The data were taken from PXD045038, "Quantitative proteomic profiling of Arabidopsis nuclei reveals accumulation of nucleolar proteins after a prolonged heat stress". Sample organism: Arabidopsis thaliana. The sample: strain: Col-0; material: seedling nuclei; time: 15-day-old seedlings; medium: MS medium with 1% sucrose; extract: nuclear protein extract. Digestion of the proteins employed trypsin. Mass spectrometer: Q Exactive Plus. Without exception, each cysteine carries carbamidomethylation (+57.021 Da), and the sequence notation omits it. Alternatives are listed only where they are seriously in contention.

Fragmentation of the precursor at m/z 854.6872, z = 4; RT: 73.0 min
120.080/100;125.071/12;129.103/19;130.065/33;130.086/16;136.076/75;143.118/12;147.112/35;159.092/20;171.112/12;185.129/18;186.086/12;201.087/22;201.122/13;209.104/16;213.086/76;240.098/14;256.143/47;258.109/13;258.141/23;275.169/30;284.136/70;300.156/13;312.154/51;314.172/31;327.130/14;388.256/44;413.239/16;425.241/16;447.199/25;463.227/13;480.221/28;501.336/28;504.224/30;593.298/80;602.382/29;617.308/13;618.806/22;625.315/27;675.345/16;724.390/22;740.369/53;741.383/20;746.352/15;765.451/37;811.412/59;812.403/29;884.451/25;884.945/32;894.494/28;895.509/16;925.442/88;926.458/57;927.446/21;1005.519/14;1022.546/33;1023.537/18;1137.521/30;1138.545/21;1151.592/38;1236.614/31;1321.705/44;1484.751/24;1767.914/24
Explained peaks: 147.112 -> y1, 275.169 -> y2, 388.256 -> y3, 501.336 -> y4, 602.382 -> y5, 765.451 -> y6, 894.494 -> y7, 1022.546 -> y8, 1151.592 -> y9, 1321.705 -> y11, 1484.751 -> y12, 1767.914 -> y14, 884.451 -> y14(2+), 209.104 -> b2, 480.221 -> b5, 593.298 -> b6, 740.369 -> b7, 811.412 -> b8, 925.442 -> b9, 463.227 -> b9(2+), 1137.521 -> b11, 1236.614 -> b12, 618.806 -> b12(2+), 675.345 -> b13(2+), 129.103 -> y1-H2O, 130.086 -> y1-NH3, 258.141 -> y2-NH3, 1005.519 -> y8-NH3, 143.118 -> GI-CO internal, 171.112 -> GI internal, 185.129 -> IA internal, 186.086 -> AN internal, 201.087 -> AE internal, 213.086 -> PD internal, 240.098 -> EQ-H2O internal, 256.143 -> PW-CO internal, 258.109 -> EQ internal, 284.136 -> PW internal, 300.156 -> AEV internal, 312.154 -> PDV internal, 314.172 -> AEI internal, 327.130 -> NPD internal, 413.239 -> VIAE internal, 425.241 -> PDVI internal, 447.199 -> PWY internal, 504.224 -> PWYG internal, 617.308 -> PWYGI internal, 625.315 -> PDVIAE internal, 746.352 -> PWYGIE internal, 120.080 -> immonium F, 136.076 -> immonium Y, 159.092 -> immonium W, 884.945 -> y14(2+) M+1
Interpretation: HAAAEIFANPDVIAEVPWYGIEQEYTLLQK (near certain)
Modified residues: none
Chemical formula: C159H235N37O47
Observed mass: 3414.720 Da
Order taken from the database: H1-A2, A3-E5, P10-D11, A14-V16, P17-W18, G20-I21